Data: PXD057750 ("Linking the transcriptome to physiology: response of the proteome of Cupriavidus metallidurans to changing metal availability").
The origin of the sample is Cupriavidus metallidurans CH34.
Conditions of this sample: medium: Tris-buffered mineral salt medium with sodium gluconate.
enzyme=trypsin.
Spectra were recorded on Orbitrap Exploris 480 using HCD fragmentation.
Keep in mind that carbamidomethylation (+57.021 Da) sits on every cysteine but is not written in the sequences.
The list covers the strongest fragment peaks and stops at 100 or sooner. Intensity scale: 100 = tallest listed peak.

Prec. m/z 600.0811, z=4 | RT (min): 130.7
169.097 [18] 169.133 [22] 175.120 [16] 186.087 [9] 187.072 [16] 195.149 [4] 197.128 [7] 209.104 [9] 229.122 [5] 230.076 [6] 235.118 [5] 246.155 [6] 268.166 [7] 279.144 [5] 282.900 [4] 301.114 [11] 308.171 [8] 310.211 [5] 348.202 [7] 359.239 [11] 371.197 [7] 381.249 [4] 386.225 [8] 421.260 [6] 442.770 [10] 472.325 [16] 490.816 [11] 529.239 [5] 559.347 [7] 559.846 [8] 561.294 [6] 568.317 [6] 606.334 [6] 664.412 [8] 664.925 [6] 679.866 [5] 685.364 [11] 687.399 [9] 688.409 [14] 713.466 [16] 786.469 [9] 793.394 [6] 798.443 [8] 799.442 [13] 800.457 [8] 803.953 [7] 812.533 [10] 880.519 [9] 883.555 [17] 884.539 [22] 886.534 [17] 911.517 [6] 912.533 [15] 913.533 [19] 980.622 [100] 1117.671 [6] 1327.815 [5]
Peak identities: 175.120 is y1 +R | 246.155 is y2 +A | 359.239 is y3 +I | 472.325 is y4 +L | 713.466 is y6 +LQ | 812.533 is y7 +V | 980.622 is y9 +PA | 490.816 is y9^2+ | 1117.671 is y10 +H | 559.347 is y10^2+ | 1327.815 is y12 +PL | 664.412 is y12^2+ | 187.072 is b2 +AD | 301.114 is b3 +N | 793.394 is b15^2+ | 169.097 is int PA | 186.087 is int NA | 209.104 is int AH | 230.076 is int DN | 235.118 is int HP | 268.166 is int PAV | 308.171 is int VAH | 348.202 is int PLH | 381.249 is int PAVL | 529.239 is int HLYD | 559.846 is y10^2+ iso1
Top hit: ADNAVAHLYDPLHPAVLQLIAR [secure]
Modified residues: none; Calculated mass: 2396.2965 Da; Precursor error: -0.5 ppm; Protein's organism: Cupriavidus metallidurans; Precursor neutral mass: 2396.295 Da; Residues whose order the peaks leave open: A1-D2, A4-D10, P11-L12, P14-A15, L17-Q18
Probably mixed in: VSNIRDLLPVLEQVAK (3+), giving 685.364 is b6 | 687.399 is y6 | 786.469 is y7 | 798.443 is b7